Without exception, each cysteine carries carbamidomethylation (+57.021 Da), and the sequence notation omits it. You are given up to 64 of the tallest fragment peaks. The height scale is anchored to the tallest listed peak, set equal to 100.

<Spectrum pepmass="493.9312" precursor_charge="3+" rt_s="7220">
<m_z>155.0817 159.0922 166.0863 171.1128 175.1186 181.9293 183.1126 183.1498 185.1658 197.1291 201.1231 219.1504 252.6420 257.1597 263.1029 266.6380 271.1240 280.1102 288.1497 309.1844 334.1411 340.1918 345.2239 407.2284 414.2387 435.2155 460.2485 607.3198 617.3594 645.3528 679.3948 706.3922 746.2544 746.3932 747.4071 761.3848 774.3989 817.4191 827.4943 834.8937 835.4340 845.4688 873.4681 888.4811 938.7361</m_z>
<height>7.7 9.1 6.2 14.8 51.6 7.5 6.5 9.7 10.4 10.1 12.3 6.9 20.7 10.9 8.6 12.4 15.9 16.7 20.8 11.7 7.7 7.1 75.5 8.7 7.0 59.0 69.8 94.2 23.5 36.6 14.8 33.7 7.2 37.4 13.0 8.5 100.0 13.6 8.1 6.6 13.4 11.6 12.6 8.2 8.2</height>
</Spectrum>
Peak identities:
mz,ion
175.1186,y1
345.2239,y3
460.2485,y4
607.3198,y5
706.3922,y6
835.4340,y7
288.1497,b2
435.2155,b3
266.6380,b4 2+
645.3528,b5
774.3989,b6
873.4681,b7
257.1597,y2-NH3
817.4191,y7-H2O
271.1240,b2-NH3
407.2284,a3
617.3594,a5
845.4688,a7
171.1128,int(AV)
263.1029,int(FD)
334.1411,int(FDA)
Best match: MRFPLEVFDAVR, almost certain, 99%
Calculated monoisotopic mass: 1478.7704 Da
Mass error: +0.9 ppm
Share of listed intensity explained: 73%
Bonds covered: 9 of 11
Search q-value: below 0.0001
Species: Cupriavidus metallidurans

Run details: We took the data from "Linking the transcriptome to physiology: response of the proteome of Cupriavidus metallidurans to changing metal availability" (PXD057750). The sample analysed here came from Cupriavidus metallidurans CH34. The sample: medium: Tris-buffered mineral salt medium with sodium gluconate. The protease used was trypsin. These are HCD spectra acquired on Orbitrap Exploris 480.